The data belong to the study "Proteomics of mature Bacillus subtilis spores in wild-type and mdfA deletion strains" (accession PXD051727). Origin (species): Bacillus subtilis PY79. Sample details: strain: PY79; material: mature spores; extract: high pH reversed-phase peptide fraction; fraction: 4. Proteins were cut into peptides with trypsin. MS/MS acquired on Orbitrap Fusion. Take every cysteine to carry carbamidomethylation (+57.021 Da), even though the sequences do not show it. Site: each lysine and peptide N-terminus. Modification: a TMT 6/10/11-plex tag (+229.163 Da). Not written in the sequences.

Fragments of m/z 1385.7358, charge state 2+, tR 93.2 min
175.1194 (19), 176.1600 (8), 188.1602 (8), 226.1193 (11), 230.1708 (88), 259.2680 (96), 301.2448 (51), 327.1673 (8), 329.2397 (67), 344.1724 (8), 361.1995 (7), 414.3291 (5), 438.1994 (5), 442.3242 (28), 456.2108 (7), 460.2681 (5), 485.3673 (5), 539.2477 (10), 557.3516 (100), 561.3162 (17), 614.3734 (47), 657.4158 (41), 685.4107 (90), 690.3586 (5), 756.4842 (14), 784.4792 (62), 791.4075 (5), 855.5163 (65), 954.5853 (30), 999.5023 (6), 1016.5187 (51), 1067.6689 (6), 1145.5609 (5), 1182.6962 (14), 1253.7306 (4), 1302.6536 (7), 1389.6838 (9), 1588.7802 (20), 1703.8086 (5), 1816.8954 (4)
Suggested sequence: VLDGAVAVLDAQSGVEPQTETVWR picked at isotope +1 [0.45]; or VLDGAVAVLDAQ[Deamidated]SGVEPQTETVWR [0.35]; or anything else [0.20]
Deamidation and a 13C precursor both add about 1 Da.
Ions assigned, taking the likeliest candidate:
* 175.12 = y1+
* 361.20 = y2+
* 460.27 = y3+
* 561.32 = y4+
* 690.36 = y5+
* 791.41 = y6+
* 1016.52 = y8+
* 1145.56 = y9+
* 329.24 = b1+
* 442.32 = b2+
* 557.35 = b3+
* 614.37 = b4+
* 685.41 = b5+
* 784.48 = b6+
* 855.52 = b7+
* 954.59 = b8+
* 1067.67 = b9+
* 1182.70 = b10+
* 1253.73 = b11+
* 344.17 = y2-NH3+
* 301.24 = a1+
* 414.33 = a2+
* 657.42 = a5+
* 756.48 = a6+
* 226.12 = int PQ
* 327.17 = int PQT
* 456.21 = int EPQT
* 230.17 = whole tag